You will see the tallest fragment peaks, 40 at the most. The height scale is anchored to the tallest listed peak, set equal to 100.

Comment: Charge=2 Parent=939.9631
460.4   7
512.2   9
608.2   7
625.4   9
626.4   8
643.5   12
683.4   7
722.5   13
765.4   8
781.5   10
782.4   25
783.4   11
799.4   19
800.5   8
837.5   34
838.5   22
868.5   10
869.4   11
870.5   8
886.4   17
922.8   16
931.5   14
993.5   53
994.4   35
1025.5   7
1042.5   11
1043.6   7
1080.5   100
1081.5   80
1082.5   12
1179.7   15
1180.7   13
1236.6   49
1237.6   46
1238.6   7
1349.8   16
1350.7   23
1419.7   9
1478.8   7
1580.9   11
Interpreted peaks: y4 = 460.4; b5-18 = 512.2; b6-18 = 625.4; b6 = 643.5; b7-17 = 683.4; y6 = 722.5; b8-18 or y15-18^2 = 781.5; b8-17 = 782.4; b8-17 13C = 783.4; b8 = 799.4; b8 13C = 800.5; y7 = 837.5; y7 13C = 838.5; b9-18 = 868.5; b9-17 = 869.4; b9-17 13C = 870.5; b9 = 886.4; y9 = 993.5; y9 13C = 994.4; b11-17 = 1025.5; b11 = 1042.5; b11 13C = 1043.6; y10 = 1080.5; y10 13C = 1081.5; y11 = 1179.7; y11 13C = 1180.7; y12 = 1236.6; y12 13C = 1237.6; y13 = 1349.8; b14 = 1419.7; y14 = 1478.8
Proposed peptide: NNATELGVSGVDFDTAIR - 99%
PTMs: none | Chemical formula: C79H127N23O30 | Calculated monoisotopic mass: 1877.9119 Da | Precursor mass error: -0.1 ppm | Matched intensity: 87% | Bonds covered: 9 of 17 | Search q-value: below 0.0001

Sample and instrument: The study's record names Bathymodiolus thermophilus and Bathymodiolus azoricus. Experimental condition: material: gill tissue. The sample was digested using trypsin. Low-resolution MS/MS; allow 0.5 m/z on fragment masses.